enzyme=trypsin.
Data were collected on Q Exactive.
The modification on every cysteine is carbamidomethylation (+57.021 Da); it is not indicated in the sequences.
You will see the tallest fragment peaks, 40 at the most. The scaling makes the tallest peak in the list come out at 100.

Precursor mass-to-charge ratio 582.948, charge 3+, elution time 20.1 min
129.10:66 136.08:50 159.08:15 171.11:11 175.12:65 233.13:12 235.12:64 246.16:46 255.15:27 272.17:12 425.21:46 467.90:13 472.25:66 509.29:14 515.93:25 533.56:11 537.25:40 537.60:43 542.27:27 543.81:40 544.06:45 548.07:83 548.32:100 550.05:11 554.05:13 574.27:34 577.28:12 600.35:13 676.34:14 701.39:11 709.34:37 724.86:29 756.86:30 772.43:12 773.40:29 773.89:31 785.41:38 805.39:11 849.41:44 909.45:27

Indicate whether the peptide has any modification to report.
The answer is yes: oxidation on M8.

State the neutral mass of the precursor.
1745.822 Da, calculated as (m/z − 1.00728) × 3.

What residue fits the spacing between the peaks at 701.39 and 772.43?
Taking the difference yields 71.04, in agreement with alanine (A), residue mass 71.04.

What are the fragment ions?
175.12 → y1 +R
246.16 → y2 +A
472.25 → y4 +PE
600.35 → y5 +K
701.39 → y6 +T
772.43 → y7 +A
756.86 → y13 2+
805.39 → y14 2+ +P
235.12 → b2 +HP
724.86 → y13-CH4SO 2+
577.28 → prec-NH3 3+
136.08 → immonium Y

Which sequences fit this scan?
HPPYFEGM(+15.99)ATKPEAR
Conf.: 99%

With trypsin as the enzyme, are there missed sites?
Missed sites: 0.

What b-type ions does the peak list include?
b2.

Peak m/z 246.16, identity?
m/z 246.16 is labelled y2, which refers to the last 2 residues (AR), charge 1+.

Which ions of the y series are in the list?
y1, y2, y4, y5, y6, y7, y13 and y14.